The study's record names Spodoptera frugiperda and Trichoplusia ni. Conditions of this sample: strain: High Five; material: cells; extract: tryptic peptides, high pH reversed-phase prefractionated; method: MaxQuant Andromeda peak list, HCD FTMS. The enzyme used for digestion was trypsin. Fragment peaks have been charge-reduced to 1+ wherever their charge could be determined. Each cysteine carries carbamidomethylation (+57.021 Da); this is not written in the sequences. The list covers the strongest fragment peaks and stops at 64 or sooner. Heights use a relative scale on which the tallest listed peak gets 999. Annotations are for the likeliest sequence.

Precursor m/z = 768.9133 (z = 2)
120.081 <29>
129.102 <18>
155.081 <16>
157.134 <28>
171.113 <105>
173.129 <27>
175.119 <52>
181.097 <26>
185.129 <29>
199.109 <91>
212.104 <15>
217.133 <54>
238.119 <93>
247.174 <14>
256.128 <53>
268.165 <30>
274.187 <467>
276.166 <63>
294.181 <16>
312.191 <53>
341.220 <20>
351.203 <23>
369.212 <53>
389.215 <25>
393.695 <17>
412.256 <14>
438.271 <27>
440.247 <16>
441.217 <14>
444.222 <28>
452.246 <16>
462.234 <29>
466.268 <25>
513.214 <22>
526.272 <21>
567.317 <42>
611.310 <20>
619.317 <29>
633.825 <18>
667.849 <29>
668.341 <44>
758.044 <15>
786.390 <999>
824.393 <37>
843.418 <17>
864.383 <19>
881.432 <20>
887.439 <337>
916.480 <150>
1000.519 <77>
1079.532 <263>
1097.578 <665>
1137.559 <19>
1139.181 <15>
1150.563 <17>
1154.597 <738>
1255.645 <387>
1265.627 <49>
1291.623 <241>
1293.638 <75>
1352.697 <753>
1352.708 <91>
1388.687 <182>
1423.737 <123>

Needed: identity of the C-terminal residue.
It is arginine (R).

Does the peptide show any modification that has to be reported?
Negative.

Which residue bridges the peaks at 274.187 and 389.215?
Gap 115.028: aspartate (D), residue mass 115.027.

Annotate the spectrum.
155.081 is int(GP) | 157.134 is a2 | 171.113 is int(PT-CO) | 175.119 is y1 | 181.097 is int(PT-H2O) | 185.129 is b2 | 199.109 is int(PT) | 238.119 is int(PTG-H2O) | 256.128 is int(PTG) | 268.165 is int(GPL) | 274.187 is y2 | 294.181 is int(PLT-H2O) | 312.191 is int(PLT) | 369.212 is int(TGPL) | 389.215 is y3 | 412.256 is a5 | 440.247 is b5 | 444.222 is y7 2+ | 466.268 is int(PTGPL) | 526.272 is y4 | 567.317 is int(PTGPLT) | 619.317 is y11-H2O 2+ | 667.849 is y12-H2O 2+ | 668.341 is y12-NH3 2+ | 786.390 is y6 | 887.439 is y7 | 1000.519 is y8 | 1097.578 is y9 | 1137.559 is y10-NH3 | 1154.597 is y10 | 1255.645 is y11 | 1352.697 is y12 | 1423.737 is y13

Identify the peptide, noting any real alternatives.
LAPTGPLTPYHDVR
Estimated confidence: near certain

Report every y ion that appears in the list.
y1, y2, y3, y4, y6, y7, y8, y9, y10, y11, y12 and y13.